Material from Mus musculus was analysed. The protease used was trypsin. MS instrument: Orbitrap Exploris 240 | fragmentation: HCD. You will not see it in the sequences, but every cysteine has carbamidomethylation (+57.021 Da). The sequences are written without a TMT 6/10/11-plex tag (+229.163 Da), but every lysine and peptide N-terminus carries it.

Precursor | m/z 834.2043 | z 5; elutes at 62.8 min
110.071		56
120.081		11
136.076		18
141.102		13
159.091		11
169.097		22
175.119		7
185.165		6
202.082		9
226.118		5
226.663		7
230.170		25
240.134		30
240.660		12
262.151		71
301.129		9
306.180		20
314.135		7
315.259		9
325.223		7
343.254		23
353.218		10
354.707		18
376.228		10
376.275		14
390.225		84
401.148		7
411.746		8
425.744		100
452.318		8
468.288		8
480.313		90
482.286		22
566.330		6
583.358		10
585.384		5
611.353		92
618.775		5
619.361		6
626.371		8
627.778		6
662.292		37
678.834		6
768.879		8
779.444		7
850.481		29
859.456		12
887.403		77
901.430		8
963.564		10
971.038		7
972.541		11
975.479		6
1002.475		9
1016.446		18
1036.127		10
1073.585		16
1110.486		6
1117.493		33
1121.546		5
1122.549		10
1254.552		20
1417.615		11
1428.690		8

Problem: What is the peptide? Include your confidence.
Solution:
* IHMPAALVSNLCDDKYNWYYHTEPQPGMDSR: very high

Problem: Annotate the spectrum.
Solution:
mz,ion
110.071,imm H
136.076,imm Y
141.102,PA-CO internal
159.091,imm W
169.097,PA internal
175.119,y1
202.082,SN internal
226.118,PQ internal
230.170,cleaved tag
240.134,PAA internal
240.660,b2 2+
262.151,y2
301.129,NW internal
306.180,b3 2+
315.259,a1
343.254,b1
353.218,PAAL internal
354.707,b4 2+
390.225,b5 2+
401.148,PGMD internal
425.744,b6 2+
452.318,a2
480.313,b2
482.286,b7 2+
566.330,b9-H2O 2+
583.358,a3
611.353,b3
618.775,y11-H2O 2+
627.778,y11 2+
662.292,y6
779.444,b5
850.481,b6
887.403,y8
963.564,b7
1016.446,y9
1117.493,y10
1254.552,y11
1417.615,y12

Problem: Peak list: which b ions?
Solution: b1, b2, b3, b4, b5, b6 and b7.

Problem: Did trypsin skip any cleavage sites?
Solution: n = 1; after K15.

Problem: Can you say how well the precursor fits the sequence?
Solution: With a calculated m/z of 834.2044, the error comes to -0.1 ppm.

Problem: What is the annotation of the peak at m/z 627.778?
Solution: m/z 627.778 is y11 2+: the last 11 residues (HTEPQPGMDSR), charge 2+.